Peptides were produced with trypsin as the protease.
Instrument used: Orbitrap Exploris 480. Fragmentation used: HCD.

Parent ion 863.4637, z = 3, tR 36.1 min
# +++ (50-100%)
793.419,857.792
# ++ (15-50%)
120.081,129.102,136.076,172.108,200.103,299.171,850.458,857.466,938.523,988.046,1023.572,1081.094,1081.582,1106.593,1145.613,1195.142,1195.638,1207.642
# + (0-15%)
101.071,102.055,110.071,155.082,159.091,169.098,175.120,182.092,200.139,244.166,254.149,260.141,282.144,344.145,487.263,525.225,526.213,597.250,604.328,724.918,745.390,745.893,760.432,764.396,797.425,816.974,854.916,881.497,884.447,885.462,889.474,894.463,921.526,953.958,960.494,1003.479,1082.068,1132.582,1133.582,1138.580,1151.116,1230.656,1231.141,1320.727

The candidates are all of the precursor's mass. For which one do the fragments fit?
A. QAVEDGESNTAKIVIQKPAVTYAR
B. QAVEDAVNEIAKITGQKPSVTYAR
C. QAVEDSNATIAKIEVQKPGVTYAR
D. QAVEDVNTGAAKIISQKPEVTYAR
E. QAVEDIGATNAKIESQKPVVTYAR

Selected: B, QAVEDAVNEIAKITGQKPSVTYAR.

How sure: very strong, 99%
Labelled peaks:
* 101.071 = a1
* 102.055 = imm E
* 136.076 = imm Y
* 172.108 = a2
* 175.120 = y1
* 182.092 = b2-18
* 200.103 = b2
* 200.139 = int AK
* 282.144 = b3-17
* 299.171 = b3
* 344.145 = int VED
* 525.225 = b5-18
* 526.213 = b5-17
* 597.250 = b6-17
* 604.328 = y11(2+)
* 724.918 = y13(2+)
* 760.432 = y14(2+)
* 793.419 = y7
* 816.974 = y15(2+)
* 857.466 = parent-18(3+)
* 857.792 = parent-17(3+)
* 881.497 = y16(2+)
* 889.474 = b17-18(2+)
* 921.526 = y8
* 938.523 = y17(2+)
* 988.046 = y18(2+)
* 1023.572 = y19(2+)
* 1081.094 = y20(2+)
* 1081.582 = b21-18(2+)
* 1082.068 = b21-17(2+)
* 1106.593 = y10
* 1145.613 = y21(2+)
* 1195.142 = y22(2+)
* 1195.638 = y22(2+)+i
* 1207.642 = y11
* 1230.656 = y23(2+)
* 1320.727 = y12